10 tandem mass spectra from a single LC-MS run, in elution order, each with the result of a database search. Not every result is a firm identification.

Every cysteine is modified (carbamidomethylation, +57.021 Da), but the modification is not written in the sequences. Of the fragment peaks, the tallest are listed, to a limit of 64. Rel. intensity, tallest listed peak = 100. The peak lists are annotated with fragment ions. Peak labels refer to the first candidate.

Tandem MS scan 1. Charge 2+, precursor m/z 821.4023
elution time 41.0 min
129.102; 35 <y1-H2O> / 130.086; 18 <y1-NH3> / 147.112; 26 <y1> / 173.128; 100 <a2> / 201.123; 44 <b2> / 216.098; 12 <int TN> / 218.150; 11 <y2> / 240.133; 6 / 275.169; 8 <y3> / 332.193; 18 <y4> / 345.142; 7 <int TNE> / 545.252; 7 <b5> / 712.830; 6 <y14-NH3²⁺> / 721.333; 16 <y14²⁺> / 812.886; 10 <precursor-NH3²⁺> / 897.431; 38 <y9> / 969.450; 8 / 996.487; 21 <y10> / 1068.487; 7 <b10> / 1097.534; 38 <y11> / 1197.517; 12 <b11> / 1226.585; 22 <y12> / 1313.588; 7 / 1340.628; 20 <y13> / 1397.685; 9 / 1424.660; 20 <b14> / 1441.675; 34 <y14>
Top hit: TVTNETVTAEELGGAK plus a sodium ion in place of a proton (+21.982 Da), site not determined
Confidence: probable

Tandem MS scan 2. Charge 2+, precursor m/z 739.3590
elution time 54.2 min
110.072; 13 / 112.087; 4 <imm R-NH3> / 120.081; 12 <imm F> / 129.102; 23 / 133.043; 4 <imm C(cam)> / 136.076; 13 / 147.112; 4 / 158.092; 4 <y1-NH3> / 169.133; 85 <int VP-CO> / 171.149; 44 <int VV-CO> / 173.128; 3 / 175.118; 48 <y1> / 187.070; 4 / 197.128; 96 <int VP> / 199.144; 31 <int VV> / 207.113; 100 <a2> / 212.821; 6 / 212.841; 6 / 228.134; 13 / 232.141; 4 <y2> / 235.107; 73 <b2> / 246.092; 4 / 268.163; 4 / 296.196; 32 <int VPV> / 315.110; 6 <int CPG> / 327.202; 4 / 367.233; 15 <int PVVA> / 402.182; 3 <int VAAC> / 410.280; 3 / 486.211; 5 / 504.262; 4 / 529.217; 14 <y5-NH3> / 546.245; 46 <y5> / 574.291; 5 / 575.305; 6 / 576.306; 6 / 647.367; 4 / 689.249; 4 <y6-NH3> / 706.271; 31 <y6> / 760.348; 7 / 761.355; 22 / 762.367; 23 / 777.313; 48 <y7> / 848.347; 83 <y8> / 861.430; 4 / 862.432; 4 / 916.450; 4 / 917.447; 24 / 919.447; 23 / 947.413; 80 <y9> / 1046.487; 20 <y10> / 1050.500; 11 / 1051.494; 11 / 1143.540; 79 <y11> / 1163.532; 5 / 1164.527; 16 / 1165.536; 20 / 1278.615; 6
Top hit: SFVPVVAACPGCGR via the M+1 peak
Confidence: confident
Modified residues: only the fixed ones
Backbone bonds with an ion: 10 of 13
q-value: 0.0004
Residues whose order the peaks leave open: S1-F2, P10-C12

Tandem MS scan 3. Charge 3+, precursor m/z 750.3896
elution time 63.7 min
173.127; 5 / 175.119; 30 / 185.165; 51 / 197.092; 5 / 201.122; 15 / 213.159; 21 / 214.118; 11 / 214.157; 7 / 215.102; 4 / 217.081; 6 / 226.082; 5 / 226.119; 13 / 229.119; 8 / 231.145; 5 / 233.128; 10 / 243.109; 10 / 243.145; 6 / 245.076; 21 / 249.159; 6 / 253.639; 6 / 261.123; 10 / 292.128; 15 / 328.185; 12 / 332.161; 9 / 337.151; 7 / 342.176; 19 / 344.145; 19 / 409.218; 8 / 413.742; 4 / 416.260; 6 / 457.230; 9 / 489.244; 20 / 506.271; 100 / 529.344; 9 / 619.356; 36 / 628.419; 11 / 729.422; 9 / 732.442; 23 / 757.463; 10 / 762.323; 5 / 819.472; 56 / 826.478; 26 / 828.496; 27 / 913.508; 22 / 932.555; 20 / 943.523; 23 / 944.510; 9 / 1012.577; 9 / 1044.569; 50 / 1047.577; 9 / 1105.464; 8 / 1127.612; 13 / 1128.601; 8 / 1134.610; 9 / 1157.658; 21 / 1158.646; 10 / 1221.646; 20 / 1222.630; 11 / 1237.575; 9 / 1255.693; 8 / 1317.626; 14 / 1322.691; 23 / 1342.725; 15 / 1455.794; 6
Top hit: none found

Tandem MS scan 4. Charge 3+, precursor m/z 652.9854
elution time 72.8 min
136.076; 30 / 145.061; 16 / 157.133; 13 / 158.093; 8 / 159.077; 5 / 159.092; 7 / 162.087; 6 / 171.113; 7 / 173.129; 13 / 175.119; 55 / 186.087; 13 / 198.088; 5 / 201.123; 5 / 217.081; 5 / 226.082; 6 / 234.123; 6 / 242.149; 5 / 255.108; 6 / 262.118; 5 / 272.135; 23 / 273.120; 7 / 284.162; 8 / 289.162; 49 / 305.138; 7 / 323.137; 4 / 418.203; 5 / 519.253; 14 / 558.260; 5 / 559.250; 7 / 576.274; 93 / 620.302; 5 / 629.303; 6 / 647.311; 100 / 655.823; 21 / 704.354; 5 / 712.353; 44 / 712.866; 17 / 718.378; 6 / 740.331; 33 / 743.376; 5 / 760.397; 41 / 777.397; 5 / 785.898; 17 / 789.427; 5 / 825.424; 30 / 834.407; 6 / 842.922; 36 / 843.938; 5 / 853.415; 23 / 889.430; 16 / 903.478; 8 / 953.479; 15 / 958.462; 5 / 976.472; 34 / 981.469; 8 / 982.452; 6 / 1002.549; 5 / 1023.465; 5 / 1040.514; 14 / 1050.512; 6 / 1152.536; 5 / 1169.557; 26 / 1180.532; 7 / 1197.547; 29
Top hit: none found

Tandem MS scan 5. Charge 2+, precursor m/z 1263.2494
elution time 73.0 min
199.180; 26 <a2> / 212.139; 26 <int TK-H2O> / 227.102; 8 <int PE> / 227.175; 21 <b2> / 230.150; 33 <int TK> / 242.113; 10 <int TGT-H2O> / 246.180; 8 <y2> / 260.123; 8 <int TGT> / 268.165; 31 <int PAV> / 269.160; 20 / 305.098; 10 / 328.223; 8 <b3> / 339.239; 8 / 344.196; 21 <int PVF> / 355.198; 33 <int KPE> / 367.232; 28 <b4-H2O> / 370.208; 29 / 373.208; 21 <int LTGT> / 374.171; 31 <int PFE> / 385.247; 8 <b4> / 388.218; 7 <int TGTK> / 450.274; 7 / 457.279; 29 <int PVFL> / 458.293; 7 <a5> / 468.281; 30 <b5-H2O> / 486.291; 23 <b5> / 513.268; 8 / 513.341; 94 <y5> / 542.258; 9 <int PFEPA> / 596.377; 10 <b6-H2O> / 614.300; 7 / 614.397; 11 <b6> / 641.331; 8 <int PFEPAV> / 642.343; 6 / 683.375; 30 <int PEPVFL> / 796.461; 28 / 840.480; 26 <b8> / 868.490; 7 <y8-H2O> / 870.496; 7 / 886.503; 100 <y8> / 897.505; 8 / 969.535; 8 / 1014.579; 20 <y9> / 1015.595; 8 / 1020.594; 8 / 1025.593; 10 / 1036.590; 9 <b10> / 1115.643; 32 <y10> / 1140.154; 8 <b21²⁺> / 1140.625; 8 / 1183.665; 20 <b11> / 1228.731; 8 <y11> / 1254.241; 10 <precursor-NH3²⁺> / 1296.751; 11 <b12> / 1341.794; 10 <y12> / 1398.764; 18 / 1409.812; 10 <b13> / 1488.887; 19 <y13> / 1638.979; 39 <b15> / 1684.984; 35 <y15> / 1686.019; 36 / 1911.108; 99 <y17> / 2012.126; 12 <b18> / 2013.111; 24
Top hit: LLTGTKPEPVFLITKPFEPAVVK via the M+1 peak
Confidence: confident
Modified residues: none
Backbone bonds with an ion: 14 of 22
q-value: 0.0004
Residues whose order the peaks leave open: P7-E8, P9-V10, P16-E18, P19-V21, V22-K23

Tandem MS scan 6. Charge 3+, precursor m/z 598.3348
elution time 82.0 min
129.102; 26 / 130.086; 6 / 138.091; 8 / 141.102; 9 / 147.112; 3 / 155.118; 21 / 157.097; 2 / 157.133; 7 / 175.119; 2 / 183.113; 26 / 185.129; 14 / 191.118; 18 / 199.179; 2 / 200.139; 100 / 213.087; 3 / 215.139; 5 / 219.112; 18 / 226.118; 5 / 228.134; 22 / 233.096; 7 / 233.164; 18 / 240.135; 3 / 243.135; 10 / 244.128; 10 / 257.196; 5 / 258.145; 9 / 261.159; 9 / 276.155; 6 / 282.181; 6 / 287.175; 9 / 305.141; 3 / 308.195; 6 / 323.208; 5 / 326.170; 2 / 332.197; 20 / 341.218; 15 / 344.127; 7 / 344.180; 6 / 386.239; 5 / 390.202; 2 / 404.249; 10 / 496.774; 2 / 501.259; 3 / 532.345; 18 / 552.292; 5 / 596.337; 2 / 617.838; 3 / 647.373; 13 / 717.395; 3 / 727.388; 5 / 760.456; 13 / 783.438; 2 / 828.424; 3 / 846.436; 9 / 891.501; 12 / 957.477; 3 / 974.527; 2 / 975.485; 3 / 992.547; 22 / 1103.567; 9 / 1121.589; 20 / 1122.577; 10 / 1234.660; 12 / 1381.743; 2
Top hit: none found

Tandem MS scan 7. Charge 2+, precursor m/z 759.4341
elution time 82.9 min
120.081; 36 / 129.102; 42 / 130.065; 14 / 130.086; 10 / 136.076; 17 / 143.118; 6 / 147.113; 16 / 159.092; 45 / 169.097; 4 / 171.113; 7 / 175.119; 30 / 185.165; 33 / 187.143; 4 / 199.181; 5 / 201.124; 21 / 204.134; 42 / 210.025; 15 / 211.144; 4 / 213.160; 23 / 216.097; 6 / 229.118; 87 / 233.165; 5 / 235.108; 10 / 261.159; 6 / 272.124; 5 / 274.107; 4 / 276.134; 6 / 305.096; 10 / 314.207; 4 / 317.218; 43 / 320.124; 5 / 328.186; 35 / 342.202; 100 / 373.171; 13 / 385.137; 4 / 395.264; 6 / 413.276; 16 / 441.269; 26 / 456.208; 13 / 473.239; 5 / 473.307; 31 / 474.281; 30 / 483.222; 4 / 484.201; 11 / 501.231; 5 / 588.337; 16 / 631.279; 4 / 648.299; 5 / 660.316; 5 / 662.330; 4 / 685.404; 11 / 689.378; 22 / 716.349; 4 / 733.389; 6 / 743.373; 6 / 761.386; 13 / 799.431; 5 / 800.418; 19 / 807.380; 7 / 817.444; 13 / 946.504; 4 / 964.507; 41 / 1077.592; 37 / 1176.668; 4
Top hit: no reliable match

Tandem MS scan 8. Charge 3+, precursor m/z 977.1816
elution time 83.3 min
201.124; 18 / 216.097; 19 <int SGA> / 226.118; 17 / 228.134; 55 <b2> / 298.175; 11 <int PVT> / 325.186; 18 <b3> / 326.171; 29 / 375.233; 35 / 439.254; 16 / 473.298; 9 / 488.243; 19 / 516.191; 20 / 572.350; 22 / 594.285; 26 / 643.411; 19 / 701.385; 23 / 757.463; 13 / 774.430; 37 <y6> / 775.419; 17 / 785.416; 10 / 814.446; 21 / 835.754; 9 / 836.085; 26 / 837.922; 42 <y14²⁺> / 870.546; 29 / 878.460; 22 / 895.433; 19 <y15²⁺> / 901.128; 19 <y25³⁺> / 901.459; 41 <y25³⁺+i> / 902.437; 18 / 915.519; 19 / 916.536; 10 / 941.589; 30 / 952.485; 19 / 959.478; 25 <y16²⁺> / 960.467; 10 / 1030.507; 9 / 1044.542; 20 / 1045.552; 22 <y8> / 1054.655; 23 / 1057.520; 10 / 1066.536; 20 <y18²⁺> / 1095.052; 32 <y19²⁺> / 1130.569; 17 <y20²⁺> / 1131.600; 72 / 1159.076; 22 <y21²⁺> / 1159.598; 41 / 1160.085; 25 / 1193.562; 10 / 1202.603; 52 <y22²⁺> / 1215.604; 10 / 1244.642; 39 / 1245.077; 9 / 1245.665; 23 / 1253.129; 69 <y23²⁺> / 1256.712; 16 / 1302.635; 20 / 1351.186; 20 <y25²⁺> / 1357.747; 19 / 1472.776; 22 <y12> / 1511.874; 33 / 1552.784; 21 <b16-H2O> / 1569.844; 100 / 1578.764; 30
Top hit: LNPVTSGAGTLKDAMNEALRDWVTNVR via the M+1 peak
Confidence: probable
Modified residues: none
Backbone bonds with an ion: 14 of 26
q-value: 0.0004
Residues whose order the peaks leave open: L1-N2, T10-L11, A14-M15, N16-L19, R20-D21, W22-R27

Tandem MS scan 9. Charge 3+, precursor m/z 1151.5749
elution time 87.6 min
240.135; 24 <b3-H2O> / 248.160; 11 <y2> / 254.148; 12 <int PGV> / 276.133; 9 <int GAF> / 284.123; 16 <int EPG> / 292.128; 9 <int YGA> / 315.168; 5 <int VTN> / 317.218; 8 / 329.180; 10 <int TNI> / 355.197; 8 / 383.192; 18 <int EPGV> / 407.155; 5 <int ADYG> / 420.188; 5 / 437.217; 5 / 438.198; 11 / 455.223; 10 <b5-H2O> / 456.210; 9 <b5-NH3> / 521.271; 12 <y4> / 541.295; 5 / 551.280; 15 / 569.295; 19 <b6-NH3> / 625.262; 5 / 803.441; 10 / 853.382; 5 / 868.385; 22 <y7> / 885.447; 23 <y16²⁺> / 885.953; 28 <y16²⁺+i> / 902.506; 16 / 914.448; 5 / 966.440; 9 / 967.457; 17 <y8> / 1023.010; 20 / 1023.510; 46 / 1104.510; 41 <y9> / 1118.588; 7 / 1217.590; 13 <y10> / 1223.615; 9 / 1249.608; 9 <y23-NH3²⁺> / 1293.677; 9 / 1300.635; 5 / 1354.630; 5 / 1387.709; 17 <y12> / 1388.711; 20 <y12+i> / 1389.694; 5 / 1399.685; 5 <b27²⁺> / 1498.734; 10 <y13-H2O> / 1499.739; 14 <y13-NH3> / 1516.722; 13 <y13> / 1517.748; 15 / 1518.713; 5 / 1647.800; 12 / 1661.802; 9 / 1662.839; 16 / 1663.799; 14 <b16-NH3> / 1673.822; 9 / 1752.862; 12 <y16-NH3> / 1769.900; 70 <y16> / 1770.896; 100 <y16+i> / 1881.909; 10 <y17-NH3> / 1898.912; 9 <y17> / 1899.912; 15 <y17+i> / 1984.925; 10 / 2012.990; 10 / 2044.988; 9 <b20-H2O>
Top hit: GTVTNIADYGAFVELEPGVEGLIHVSEMSWTK via the M+3 peak
Confidence: probable
Modified residues: none
Backbone bonds with an ion: 11 of 31
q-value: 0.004
Residues whose order the peaks leave open: G1-L15, P17-V19, G21-L22, S26-E27, S29-W30, T31-K32

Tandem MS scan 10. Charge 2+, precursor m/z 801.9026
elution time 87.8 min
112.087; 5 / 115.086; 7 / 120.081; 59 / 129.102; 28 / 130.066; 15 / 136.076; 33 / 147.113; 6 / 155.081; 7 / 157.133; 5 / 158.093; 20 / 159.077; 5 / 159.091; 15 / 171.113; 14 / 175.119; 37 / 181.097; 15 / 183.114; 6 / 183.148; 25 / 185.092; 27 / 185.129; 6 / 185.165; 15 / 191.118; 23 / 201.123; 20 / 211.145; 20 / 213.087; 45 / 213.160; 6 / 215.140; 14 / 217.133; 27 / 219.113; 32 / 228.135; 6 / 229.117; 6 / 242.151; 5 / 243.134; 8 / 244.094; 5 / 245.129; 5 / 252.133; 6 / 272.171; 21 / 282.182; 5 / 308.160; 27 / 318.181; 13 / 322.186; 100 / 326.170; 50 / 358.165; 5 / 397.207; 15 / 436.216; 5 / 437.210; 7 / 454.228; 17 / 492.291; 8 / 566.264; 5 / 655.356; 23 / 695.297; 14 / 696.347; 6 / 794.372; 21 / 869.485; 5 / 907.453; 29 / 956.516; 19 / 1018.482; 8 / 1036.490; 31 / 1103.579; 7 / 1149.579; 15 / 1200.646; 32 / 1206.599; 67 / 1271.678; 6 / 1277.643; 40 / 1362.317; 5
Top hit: unidentified

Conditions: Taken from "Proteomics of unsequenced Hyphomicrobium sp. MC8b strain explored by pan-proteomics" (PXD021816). Material from Hyphomicrobium sp. MC8b was analysed. Proteolysis was carried out with trypsin. Tandem mass spectra were obtained on Q Exactive HF.